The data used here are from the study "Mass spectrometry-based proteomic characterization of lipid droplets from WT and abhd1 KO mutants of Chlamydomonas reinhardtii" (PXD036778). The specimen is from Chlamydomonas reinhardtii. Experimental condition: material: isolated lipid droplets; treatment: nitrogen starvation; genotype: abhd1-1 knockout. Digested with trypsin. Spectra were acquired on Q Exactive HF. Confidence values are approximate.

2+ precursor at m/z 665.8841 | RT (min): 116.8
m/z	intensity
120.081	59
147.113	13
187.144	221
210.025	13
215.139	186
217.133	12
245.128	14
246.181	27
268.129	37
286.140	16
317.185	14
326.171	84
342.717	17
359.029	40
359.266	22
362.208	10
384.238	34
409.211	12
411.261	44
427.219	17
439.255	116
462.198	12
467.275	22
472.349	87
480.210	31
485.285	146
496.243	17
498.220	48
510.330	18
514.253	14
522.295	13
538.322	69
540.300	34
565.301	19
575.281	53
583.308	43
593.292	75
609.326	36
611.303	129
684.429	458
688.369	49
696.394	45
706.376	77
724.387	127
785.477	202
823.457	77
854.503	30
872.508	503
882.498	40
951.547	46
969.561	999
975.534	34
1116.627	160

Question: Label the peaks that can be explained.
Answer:
m/z 147.113: y1
m/z 246.181: y2
m/z 359.266: y3
m/z 472.349: y4
m/z 684.429: y6
m/z 342.717: y6^2+
m/z 785.477: y7
m/z 872.508: y8
m/z 969.561: y9
m/z 485.285: y9^2+
m/z 1116.627: y10
m/z 215.139: b2
m/z 362.208: b3
m/z 384.238: y7-18^2+
m/z 854.503: y8-18
m/z 951.547: y9-18
m/z 187.144: a2
m/z 217.133: internal FP-28
m/z 245.128: internal FP
m/z 268.129: internal PST-18
m/z 286.140: internal PST
m/z 326.171: internal PDL
m/z 427.219: internal TPDL
m/z 439.255: internal PDLI
m/z 498.220: internal PSTPD
m/z 538.322: internal PDLIV
m/z 611.303: internal PSTPDL
m/z 120.081: imm(F)

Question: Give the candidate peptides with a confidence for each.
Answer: TLFPSTPDLIVK
Assignment confidence: 0.99
Next best: n/a

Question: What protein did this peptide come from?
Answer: Chitin-binding type-2 domain-containing protein (CHLRE_08g363100v5, A0A2K3DGN6), residues 661 to 672.

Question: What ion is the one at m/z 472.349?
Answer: The signal at m/z 472.349 corresponds to y4, namely the last 4 residues (LIVK), charge 1+.

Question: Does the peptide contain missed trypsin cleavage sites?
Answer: No site was missed.

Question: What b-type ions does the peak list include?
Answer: b2 and b3.